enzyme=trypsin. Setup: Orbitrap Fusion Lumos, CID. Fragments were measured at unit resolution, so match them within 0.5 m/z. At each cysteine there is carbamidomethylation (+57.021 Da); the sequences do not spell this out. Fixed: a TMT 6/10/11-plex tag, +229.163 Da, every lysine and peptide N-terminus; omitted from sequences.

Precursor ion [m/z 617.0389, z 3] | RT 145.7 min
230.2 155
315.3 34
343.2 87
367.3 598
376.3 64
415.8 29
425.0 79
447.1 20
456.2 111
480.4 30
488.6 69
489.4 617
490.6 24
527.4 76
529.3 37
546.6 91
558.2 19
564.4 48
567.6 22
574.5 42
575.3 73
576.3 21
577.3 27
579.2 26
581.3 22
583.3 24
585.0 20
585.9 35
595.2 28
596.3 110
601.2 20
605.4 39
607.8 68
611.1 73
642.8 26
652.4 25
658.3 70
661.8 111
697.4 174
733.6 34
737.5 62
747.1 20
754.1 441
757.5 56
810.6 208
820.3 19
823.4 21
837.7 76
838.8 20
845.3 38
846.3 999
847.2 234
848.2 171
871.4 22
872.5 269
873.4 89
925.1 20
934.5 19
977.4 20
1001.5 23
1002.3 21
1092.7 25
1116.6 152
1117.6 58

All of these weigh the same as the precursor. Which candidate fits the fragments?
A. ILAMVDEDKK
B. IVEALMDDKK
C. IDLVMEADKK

A, ILAMVDEDKK.

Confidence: 99%
Fragment assignments: 315.3 [a1], 343.2 [b1], 367.3 [y2(2+)], 376.3 [y1], 456.2 [b2], 489.4 [y4(2+)], 527.4 [b3], 546.6 [y5(2+)], 596.3 [y6(2+)], 658.3 [b4], 661.8 [y7(2+)], 697.4 [y8(2+)], 733.6 [y2], 737.5 [b9(2+)], 754.1 [y9(2+)], 757.5 [b5], 872.5 [b6], 873.4 [b6 isotope], 1001.5 [b7], 1092.7 [y5], 1116.6 [b8], 1117.6 [b8 isotope]